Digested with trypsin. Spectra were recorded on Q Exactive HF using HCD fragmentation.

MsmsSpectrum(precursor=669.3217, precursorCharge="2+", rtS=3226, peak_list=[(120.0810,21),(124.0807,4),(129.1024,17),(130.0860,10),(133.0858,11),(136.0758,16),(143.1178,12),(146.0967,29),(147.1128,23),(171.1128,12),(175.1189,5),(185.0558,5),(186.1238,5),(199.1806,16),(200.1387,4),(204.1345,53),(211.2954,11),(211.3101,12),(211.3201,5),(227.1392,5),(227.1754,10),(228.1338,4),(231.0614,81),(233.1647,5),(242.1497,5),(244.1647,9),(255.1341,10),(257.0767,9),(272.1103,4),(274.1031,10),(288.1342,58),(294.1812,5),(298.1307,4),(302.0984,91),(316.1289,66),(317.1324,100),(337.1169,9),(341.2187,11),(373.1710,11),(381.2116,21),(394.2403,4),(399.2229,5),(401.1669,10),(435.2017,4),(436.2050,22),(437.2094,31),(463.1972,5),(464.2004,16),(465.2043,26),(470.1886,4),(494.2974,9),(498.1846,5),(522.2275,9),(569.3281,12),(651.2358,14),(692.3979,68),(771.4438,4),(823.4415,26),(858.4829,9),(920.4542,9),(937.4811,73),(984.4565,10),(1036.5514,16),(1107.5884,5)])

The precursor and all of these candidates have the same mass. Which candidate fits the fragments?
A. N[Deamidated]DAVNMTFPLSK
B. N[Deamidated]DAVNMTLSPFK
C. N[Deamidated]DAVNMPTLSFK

C. Matched b and y ions by option: 9 for A, 10 for B and 12 for C.

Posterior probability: 0.95
Peak identities: 120.08 -> F immonium | 129.10 -> y1-H2O | 130.09 -> y1-NH3 | 143.12 -> AV-CO internal | 147.11 -> y1 | 171.11 -> AV internal | 231.06 -> b2 | 274.10 -> a3 | 294.18 -> y2 | 302.10 -> b3 | 373.17 -> a4 | 381.21 -> y3 | 399.22 -> PTLS internal | 401.17 -> b4 | 494.30 -> y4 | 498.18 -> b5-NH3 | 692.40 -> y6 | 823.44 -> y7 | 920.45 -> y8-NH3 | 937.48 -> y8 | 1036.55 -> y9 | 1107.59 -> y10